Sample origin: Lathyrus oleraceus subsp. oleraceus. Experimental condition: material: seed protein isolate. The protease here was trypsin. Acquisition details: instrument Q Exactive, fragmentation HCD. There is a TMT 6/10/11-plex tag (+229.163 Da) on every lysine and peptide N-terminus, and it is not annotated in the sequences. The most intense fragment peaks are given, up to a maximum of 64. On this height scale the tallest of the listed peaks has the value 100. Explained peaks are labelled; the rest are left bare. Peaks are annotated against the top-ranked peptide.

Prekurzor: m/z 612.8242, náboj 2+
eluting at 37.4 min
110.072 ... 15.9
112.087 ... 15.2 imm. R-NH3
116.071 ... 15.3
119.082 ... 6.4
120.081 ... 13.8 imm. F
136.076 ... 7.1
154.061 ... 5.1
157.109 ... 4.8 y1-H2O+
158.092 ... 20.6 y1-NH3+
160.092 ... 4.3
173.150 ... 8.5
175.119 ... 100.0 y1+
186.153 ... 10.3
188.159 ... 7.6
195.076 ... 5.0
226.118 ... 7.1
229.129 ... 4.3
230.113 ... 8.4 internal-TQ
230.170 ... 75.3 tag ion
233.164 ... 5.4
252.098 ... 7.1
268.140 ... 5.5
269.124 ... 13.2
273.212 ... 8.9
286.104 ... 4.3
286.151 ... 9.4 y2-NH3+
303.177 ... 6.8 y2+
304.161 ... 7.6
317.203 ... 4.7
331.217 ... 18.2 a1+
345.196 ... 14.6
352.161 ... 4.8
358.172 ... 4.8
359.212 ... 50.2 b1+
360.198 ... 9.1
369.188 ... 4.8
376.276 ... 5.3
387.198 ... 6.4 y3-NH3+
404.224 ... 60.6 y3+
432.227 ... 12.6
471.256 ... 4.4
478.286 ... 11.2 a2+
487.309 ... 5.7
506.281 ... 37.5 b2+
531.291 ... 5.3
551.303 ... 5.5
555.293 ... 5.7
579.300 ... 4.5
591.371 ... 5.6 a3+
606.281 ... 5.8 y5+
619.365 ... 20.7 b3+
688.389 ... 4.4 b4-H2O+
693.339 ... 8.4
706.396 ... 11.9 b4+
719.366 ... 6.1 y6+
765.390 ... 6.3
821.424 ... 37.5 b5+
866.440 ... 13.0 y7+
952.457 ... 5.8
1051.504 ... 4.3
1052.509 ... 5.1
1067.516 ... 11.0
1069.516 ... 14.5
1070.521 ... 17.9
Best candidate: EFLSDTQR, high, 99%
Elemental formula: C50[13C]4H86N13[15N]O18
Calculated monoisotopic mass: 1223.6349 Da
Precursor mass error: -0.9 ppm
Explained intensity: 63%
Source protein: Gfo/Idh/MocA-like oxidoreductase N-terminal domain-containing protein (KIW84_012615, A0A9D5GWY1)
Location: 142-149
Protein's organism: Pisum sativum
Measured neutral mass: 1223.634 Da
Stretches of unproven order: none